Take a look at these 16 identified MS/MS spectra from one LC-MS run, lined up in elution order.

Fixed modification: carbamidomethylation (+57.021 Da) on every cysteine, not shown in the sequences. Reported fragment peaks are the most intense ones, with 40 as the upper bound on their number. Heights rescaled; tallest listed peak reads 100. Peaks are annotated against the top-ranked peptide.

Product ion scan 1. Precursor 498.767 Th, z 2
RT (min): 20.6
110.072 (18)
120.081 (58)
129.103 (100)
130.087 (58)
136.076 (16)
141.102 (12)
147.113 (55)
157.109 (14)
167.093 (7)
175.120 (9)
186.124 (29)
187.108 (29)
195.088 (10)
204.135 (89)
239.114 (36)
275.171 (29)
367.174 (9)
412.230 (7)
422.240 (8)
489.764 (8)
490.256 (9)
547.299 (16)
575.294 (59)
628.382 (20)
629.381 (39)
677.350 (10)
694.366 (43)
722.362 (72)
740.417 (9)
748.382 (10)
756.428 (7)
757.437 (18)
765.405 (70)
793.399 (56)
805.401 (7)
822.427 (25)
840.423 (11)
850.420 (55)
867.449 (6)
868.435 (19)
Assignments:
  147.11 y1 +K
  204.14 y2 +G
  275.17 y3 +A
  422.24 y4 +F
  840.42 y8
  412.23 b4
  575.29 b5 +Y
  722.36 b6 +F
  793.40 b7 +A
  850.42 b8 +G
  129.10 y1-H2O
  130.09 y1-NH3
  186.12 y2-H2O
  187.11 y2-NH3
  547.30 a5
  694.37 a6
  765.41 a7
  822.43 a8
  489.76 precursor-H2O^2
  490.26 precursor-NH3^2
  120.08 imm(F)
  136.08 imm(Y)
Possible sequences:
1) RPTGYFAGK (0.99)

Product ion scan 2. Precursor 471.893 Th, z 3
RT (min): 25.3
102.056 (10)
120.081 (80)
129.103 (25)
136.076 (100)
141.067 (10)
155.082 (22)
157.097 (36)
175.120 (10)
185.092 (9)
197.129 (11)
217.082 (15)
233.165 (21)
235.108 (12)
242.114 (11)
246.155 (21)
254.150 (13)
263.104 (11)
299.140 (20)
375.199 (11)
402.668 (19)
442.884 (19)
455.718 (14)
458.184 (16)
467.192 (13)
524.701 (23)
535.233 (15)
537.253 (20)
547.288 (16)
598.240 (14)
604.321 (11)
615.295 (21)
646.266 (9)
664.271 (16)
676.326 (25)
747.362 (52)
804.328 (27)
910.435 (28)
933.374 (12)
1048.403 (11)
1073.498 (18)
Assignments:
  547.29 y4
  676.33 y5 +E
  747.36 y6 +A
  910.44 y7 +Y
  455.72 y7^2
  1073.50 y8 +Y
  537.25 y8^2
  615.30 y10^2 +GV
  442.88 y11^3 +P
  185.09 b2 +SP
  242.11 b3 +G
  129.10 y1-H2O
  157.10 a2
  155.08 PG internal
  235.11 YA internal
  254.15 PGV internal
  102.06 imm(E)
  136.08 imm(Y)
Possible sequences:
1) SPGVYYAEERDK (0.99)

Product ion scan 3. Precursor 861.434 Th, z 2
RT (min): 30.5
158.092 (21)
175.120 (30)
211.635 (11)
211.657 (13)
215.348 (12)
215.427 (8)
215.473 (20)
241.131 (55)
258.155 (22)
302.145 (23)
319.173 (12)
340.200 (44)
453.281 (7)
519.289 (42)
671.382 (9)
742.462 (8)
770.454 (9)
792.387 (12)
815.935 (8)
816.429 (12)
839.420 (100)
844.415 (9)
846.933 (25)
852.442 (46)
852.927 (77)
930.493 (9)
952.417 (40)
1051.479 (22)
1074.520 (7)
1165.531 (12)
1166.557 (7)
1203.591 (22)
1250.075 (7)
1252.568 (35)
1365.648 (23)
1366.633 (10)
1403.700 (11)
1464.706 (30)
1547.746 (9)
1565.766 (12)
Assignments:
  175.12 y1 +R
  319.17 y3 +SG
  519.29 y5 +TV
  792.39 y8 +GSE
  952.42 y9 +C
  1051.48 y10 +V
  1165.53 y11 +N
  1252.57 y12 +S
  1365.65 y13 +L
  1464.71 y14 +V
  258.16 b2 +TR
  671.38 b6
  770.45 b7 +V
  930.49 b8 +C
  1074.52 b10 +GS
  1203.59 b11 +E
  1403.70 b13 +TV
  1547.75 b15 +SG
  158.09 y1-NH3
  302.15 y3-NH3
  241.13 b2-NH3
  340.20 b3-NH3
  453.28 b4-NH3
  742.46 a7
  852.44 precursor-H2O^2
  852.93 precursor-NH3^2
Possible sequences:
1) TRVLSNVCGSETVSGR (0.99)

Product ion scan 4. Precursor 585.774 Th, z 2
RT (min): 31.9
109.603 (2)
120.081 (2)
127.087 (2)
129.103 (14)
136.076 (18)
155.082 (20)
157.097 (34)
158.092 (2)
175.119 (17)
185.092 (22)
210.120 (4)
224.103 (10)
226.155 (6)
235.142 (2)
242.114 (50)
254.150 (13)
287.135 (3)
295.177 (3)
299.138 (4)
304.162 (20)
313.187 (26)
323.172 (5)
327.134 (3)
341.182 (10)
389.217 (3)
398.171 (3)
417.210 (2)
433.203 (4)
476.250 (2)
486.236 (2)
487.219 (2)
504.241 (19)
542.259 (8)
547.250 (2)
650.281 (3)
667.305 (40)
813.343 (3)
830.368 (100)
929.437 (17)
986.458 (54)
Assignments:
  175.12 y1 +R
  304.16 y2 +E
  433.20 y3 +E
  830.37 y6 +YYA
  929.44 y7 +V
  986.46 y8 +G
  542.26 y9^2 +P
  185.09 b2 +SP
  242.11 b3 +G
  341.18 b4 +V
  504.24 b5 +Y
  667.31 b6 +Y
  158.09 y1-NH3
  287.14 y2-NH3
  487.22 y4-NH3
  650.28 y5-NH3
  813.34 y6-NH3
  224.10 b3-H2O
  323.17 b4-H2O
  486.24 b5-H2O
  157.10 a2
  313.19 a4
  476.25 a5
  127.09 PG-CO internal
  155.08 PG internal
  254.15 PGV internal
  299.14 YY-CO internal
  327.13 YY internal
  398.17 YYA internal
  417.21 PGVY internal
  136.08 imm(Y)
Possible sequences:
1) SPGVYYAEER (0.99)

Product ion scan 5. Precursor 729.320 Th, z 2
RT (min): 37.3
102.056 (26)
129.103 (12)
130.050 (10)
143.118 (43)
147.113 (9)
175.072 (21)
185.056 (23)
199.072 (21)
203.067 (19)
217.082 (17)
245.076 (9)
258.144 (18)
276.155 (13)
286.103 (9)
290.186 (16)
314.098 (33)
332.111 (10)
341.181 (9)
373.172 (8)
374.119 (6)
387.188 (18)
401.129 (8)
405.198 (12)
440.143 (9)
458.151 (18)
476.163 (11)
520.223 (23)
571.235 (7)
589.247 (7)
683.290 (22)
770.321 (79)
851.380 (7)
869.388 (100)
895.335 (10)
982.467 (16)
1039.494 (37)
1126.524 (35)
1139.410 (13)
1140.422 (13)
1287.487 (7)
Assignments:
  147.11 y1 +K
  276.16 y2 +E
  405.20 y3 +E
  520.22 y4 +D
  683.29 y5 +Y
  770.32 y6 +S
  869.39 y7 +V
  982.47 y8 +I
  1039.49 y9 +G
  1126.52 y10 +S
  203.07 b2 +DS
  332.11 b3 +E
  476.16 b5 +SG
  589.25 b6 +I
  129.10 y1-H2O
  258.14 y2-H2O
  387.19 y3-H2O
  851.38 y7-H2O
  185.06 b2-H2O
  314.10 b3-H2O
  401.13 b4-H2O
  458.15 b5-H2O
  571.24 b6-H2O
  175.07 a2
  199.07 SE-H2O internal
  217.08 SE internal
  245.08 DE internal
  374.12 DEE internal
  102.06 imm(E)
Possible sequences:
1) DSESGIVSYDEEK (0.99)

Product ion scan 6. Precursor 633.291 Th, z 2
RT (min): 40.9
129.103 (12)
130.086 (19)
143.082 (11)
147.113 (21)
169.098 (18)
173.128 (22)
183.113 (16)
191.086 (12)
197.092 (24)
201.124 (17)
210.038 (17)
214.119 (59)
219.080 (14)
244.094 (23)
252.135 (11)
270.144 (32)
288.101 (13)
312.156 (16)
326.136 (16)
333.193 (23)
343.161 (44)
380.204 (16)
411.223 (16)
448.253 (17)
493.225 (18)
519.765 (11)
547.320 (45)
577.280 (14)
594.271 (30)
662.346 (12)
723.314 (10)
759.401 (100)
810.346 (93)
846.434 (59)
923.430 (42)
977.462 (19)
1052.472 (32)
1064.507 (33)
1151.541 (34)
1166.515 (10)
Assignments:
  147.11 y1 +K
  333.19 y2 +W
  493.23 y3 +C
  594.27 y4 +T
  723.31 y5 +E
  810.35 y6 +S
  923.43 y7 +I
  1052.47 y8 +E
  1166.52 y9 +N
  214.12 b2 +VN
  343.16 b3 +E
  129.10 y1-H2O
  130.09 y1-NH3
  197.09 b2-NH3
  326.14 b3-NH3
  244.09 NE internal
Possible sequences:
1) VNEISETCWK (0.90)
Apparently also in the isolation window: ISSMSPDVSVSR (2+, m/z 632.81): b2 201.12, y4 448.25, y5 547.32, y6 662.35, y7 759.40, y8 846.43, y10 1064.51, y11 1151.54

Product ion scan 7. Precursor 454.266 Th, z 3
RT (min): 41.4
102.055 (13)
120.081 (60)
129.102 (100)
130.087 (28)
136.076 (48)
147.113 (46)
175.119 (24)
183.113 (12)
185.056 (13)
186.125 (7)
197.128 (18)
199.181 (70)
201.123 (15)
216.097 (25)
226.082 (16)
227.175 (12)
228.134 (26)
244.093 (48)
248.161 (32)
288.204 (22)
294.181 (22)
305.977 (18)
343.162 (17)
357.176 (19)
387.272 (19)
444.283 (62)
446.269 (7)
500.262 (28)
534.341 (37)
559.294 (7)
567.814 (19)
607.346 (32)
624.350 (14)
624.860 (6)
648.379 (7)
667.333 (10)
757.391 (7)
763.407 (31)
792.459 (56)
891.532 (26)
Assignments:
  147.11 y1 +K
  248.16 y2 +T
  444.28 y4 +PV
  607.35 y5 +Y
  792.46 y7 +GK
  891.53 y8 +V
  446.27 y8^2
  567.81 y10^2 +NE
  624.35 y11^2 +L
  227.18 b2 +LL
  129.10 y1-H2O
  130.09 y1-NH3
  559.29 y10-NH3^2
  199.18 a2
  183.11 VT-H2O internal
  186.13 GK internal
  197.13 PV internal
  201.12 VT internal
  216.10 NE-CO internal
  226.08 NE-H2O internal
  228.13 LN internal
  244.09 NE internal
  343.16 NEV internal
  357.18 LNE internal
  102.06 imm(E)
  136.08 imm(Y)
Possible sequences:
1) LLNEVGKYPVTK (0.99)

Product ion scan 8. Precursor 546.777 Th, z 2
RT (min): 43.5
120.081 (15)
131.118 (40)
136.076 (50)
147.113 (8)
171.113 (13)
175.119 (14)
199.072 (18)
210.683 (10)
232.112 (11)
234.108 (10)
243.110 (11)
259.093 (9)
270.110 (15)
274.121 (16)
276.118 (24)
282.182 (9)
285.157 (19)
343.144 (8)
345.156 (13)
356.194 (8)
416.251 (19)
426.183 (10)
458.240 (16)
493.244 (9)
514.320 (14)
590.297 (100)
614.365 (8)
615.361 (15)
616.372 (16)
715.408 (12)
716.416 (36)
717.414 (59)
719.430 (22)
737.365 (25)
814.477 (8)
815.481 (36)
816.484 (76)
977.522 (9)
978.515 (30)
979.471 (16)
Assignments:
  147.11 y1 +K
  493.24 y5
  590.30 y6 +P
  737.37 y7 +F
  979.47 y10 +GNA
  171.11 b2 +LG
  285.16 b3 +N
  356.19 b4 +A
  243.11 GNA internal
  343.14 PGGM internal
  120.08 imm(F)
Possible sequences:
1) LGNAFPGGMTK (0.99)

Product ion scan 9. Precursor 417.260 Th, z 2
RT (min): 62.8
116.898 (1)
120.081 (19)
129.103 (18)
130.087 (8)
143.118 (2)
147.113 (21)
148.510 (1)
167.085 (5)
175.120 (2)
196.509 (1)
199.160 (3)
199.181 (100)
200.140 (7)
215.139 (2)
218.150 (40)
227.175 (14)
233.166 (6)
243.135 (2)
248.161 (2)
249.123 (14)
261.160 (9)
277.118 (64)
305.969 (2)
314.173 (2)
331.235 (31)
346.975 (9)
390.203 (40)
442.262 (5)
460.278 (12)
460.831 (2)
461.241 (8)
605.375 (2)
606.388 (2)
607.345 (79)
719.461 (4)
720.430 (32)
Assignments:
  147.11 y1 +K
  218.15 y2 +A
  331.24 y3 +I
  460.28 y4 +E
  607.35 y5 +F
  720.43 y6 +I
  227.18 b2 +II
  129.10 y1-H2O
  130.09 y1-NH3
  200.14 y2-H2O
  442.26 y4-H2O
  199.18 a2
  215.14 EI-CO internal
  233.17 IF-CO internal
  243.14 EI internal
  249.12 FE-CO internal
  261.16 IF internal
  277.12 FE internal
  314.17 EIA internal
  390.20 IFE internal
  461.24 FEIA internal
  120.08 imm(F)
Possible sequences:
1) IIFEIAK (0.99)

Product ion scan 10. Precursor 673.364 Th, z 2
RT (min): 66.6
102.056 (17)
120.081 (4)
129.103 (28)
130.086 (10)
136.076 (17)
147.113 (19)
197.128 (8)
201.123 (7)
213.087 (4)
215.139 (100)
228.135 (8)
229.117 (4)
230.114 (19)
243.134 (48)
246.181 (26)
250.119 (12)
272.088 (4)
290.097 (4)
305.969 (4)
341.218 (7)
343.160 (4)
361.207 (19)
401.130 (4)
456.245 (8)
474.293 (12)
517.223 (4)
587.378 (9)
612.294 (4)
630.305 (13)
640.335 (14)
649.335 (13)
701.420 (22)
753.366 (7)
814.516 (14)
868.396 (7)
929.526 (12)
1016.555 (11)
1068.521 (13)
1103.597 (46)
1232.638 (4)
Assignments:
  147.11 y1 +K
  246.18 y2 +V
  361.21 y3 +D
  474.29 y4 +I
  587.38 y5 +L
  701.42 y6 +N
  929.53 y8 +DI
  1016.56 y9 +S
  1103.60 y10 +S
  1232.64 y11 +E
  243.13 b2 +LE
  129.10 y1-H2O
  130.09 y1-NH3
  215.14 a2
  201.12 DI-CO internal
  228.14 IN internal
  229.12 DI internal
  272.09 SSD-H2O internal
  290.10 SSD internal
  341.22 INL internal
  343.16 DIN internal
  456.25 DINL internal
  102.06 imm(E)
Possible sequences:
1) LESSDINLIDVK (0.99)

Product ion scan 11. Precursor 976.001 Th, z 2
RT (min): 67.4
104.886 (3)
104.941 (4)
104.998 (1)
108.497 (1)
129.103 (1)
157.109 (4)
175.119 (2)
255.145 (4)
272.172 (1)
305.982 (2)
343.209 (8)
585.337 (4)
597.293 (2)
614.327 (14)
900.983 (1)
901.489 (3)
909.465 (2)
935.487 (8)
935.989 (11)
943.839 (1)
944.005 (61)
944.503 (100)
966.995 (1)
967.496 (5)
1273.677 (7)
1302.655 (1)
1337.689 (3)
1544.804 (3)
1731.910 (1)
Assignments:
  175.12 y1 +R
  272.17 y2 +P
  343.21 y3 +A
  585.34 y5 +IE
  1337.69 y11
  614.33 b5
  157.11 y1-H2O
  255.15 y2-NH3
  1273.68 y11-CH4SO
  1544.80 b13-CH4SO
  944.01 precursor-CH4SO^2
  967.00 precursor-H2O^2
  967.50 precursor-NH3^2
  944.50 precursor-CH4SO^2 M+1
Possible sequences:
1) RQLTDSIYLM(ox)EIEAPR (0.90)

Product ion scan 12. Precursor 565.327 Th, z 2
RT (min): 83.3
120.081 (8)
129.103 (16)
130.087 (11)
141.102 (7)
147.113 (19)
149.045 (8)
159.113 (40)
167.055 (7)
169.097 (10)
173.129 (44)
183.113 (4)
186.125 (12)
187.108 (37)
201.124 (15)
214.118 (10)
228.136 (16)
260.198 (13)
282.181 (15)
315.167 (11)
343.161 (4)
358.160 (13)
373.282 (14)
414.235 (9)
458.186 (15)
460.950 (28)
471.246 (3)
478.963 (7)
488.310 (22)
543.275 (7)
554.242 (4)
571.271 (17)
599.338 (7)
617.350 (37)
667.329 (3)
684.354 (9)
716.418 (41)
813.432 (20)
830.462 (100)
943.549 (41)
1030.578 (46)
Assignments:
  147.11 y1 +K
  260.20 y2 +L
  373.28 y3 +L
  488.31 y4 +D
  617.35 y5 +E
  716.42 y6 +V
  830.46 y7 +N
  943.55 y8 +I
  1030.58 y9 +S
  187.11 b2 +VS
  414.24 b4 +IN
  129.10 y1-H2O
  130.09 y1-NH3
  599.34 y5-H2O
  813.43 y7-NH3
  169.10 b2-H2O
  282.18 b3-H2O
  159.11 a2
  173.13 SI-CO internal
  183.11 SI-H2O internal
  186.13 NV-CO internal
  201.12 SI internal
  214.12 NV internal
  228.14 IN internal
  315.17 SIN internal
  343.16 NVE internal
  358.16 EDL internal
  458.19 NVED internal
  471.25 EDLL internal
Possible sequences:
1) VSINVEDLLK (0.99)

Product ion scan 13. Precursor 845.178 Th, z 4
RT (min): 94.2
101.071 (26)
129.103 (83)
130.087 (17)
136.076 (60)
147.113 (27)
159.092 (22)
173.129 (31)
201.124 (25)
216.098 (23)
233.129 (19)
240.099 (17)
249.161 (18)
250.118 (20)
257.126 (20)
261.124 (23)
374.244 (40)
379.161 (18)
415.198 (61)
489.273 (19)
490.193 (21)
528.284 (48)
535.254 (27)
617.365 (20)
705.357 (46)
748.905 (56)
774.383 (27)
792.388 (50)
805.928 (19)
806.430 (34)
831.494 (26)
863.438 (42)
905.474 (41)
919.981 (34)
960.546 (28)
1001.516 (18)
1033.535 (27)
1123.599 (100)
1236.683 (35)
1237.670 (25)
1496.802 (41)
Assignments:
  147.11 y1 +K
  374.24 y4 +AGV
  489.27 y5 +D
  617.37 y6 +K
  831.49 y8 +TL
  960.55 y9 +E
  1123.60 y10 +Y
  1236.68 y11 +I
  1496.80 y13 +PY
  748.91 y13^2
  805.93 y14^2 +N
  863.44 y15^2 +D
  919.98 y16^2 +I
  1001.52 y17^2 +Y
  535.25 b5
  705.36 b7 +GI
  792.39 b8 +S
  905.47 b9 +I
  1033.54 b10 +Q
  129.10 y1-H2O
  130.09 y1-NH3
  774.38 b8-H2O
  173.13 IS-CO internal
  201.12 IS internal
  216.10 TN internal
  233.13 PY-CO internal
  257.13 QQ internal
  261.12 PY internal
  379.16 TNY internal
  490.19 DNPY internal
  101.07 imm(Q)
  136.08 imm(Y)
  806.43 y14^2 M+1
Possible sequences:
1) AKGYDGISIQQTNYIDNPYIYETLKDAGVK (0.99)

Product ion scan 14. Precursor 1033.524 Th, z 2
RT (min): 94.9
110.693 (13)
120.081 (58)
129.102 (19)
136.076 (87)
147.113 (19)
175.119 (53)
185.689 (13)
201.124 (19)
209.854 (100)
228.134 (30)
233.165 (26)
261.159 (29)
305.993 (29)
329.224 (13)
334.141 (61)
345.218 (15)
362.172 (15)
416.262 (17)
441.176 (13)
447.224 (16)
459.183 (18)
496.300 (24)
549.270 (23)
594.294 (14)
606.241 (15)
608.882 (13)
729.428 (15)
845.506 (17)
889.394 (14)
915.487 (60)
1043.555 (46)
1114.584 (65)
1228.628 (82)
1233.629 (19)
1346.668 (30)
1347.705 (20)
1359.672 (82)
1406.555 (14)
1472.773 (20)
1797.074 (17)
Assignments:
  175.12 y1 +R
  416.26 y4 +AGI
  729.43 y7 +DVV
  915.49 y9 +GE
  1043.56 y10 +Q
  1114.58 y11 +A
  1228.63 y12 +N
  1359.67 y13 +M
  1472.77 y14 +L
  261.16 b2 +LF
  447.22 b4 +GE
  594.29 b5 +F
  233.17 a2
  228.13 VAG internal
  334.14 FGE internal
  120.08 imm(F)
Possible sequences:
1) LFGEFLMNAQGEDVVAGIR (0.99)

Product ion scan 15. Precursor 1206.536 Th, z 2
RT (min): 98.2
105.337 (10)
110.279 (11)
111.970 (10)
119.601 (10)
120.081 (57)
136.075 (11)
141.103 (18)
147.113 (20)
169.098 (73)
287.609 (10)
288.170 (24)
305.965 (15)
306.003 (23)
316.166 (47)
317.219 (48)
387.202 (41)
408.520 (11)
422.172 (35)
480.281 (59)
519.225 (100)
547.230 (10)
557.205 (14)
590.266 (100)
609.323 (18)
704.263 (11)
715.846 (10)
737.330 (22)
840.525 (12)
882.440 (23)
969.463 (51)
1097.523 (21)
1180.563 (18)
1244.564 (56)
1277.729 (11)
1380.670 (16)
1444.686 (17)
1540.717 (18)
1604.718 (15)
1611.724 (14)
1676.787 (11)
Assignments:
  147.11 y1 +K
  317.22 y3 +GL
  480.28 y4 +Y
  609.32 y5 +E
  882.44 y7 +CL
  969.46 y8 +S
  1097.52 y9 +Q
  1244.56 y10 +M(ox)
  1444.69 y12 +SI
  1604.72 y13 +C
  422.17 b3 +(pyro)-QYF
  519.23 b4 +P
  590.27 b5 +A
  737.33 b6 +F
  1180.56 y10-CH4SO
  1540.72 y13-CH4SO
  141.10 PA-CO internal
  169.10 PA internal
  316.17 FPA internal
  387.20 PAFA internal
  547.23 PAFAC internal
  120.08 imm(F)
  136.08 imm(Y)
Possible sequences:
1) (pyro)-QYFPAFACSIM(ox)QSCLEYGLK (0.99)

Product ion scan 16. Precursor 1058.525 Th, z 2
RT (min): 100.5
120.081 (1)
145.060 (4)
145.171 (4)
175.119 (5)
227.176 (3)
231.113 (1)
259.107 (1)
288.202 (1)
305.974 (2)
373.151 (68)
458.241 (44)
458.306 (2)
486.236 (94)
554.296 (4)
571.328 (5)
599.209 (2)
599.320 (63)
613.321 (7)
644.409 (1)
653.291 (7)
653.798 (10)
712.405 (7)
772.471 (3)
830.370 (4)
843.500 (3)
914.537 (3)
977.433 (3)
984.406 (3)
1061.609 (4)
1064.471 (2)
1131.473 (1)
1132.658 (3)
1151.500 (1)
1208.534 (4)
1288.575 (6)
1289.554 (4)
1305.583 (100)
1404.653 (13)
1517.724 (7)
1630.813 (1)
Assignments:
  175.12 y1 +R
  613.32 y5
  830.37 y7 +GC
  977.43 y8 +F
  1064.47 y9 +S
  1151.50 y10 +S
  1208.53 y11 +G
  1305.58 y12 +P
  653.29 y12^2
  1404.65 y13 +V
  1517.72 y14 +L
  1630.81 y15 +L
  259.11 b2 +(pyro)-QF
  373.15 b3 +N
  486.24 b4 +L
  599.32 b5 +L
  712.41 b6 +L
  1288.58 y12-NH3
  231.11 a2
  458.24 a4
  571.33 a5
  145.06 GS internal
  227.18 LL internal
  120.08 imm(F)
  653.80 y12^2 M+1
Possible sequences:
1) (pyro)-QFNLLLVPGSSFGCPGHFR (0.99)

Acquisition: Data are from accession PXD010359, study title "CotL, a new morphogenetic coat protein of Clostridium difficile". Sample species: Clostridioides difficile 630. Recorded for this sample: strain: 630; material: spores; extract: total spore proteins, urea 8 M. Digest: trypsin. The instrument was Q Exactive HF, and the fragmentation method was HCD.